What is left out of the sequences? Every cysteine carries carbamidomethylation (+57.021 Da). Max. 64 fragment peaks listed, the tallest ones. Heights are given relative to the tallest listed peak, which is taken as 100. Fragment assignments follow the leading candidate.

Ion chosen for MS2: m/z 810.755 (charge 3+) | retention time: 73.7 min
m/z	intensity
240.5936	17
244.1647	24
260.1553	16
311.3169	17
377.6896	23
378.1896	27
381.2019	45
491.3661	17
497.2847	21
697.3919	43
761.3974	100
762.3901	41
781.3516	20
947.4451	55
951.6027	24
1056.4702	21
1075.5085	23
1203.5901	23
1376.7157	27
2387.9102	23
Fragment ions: y7+ 761.3974, y7++ 381.2019, y9+ +GE 947.4451, y10+ +Q 1075.5085, b15-NH3++ 762.3901
Proposed sequence: IPANKVTILCTGSQGEPM(ox)AALSR 0.60
Neutral mass: 2429.243 Da

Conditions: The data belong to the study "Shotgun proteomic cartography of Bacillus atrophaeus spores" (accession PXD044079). Species sampled: Bacillus atrophaeus ATCC 9372. Recorded for this sample: strain: ATCC 9372; material: spores; extract: SDS-PAGE single band, trypsin digest. Peptides were produced with trypsin as the protease. Analysis was carried out on Q Exactive HF.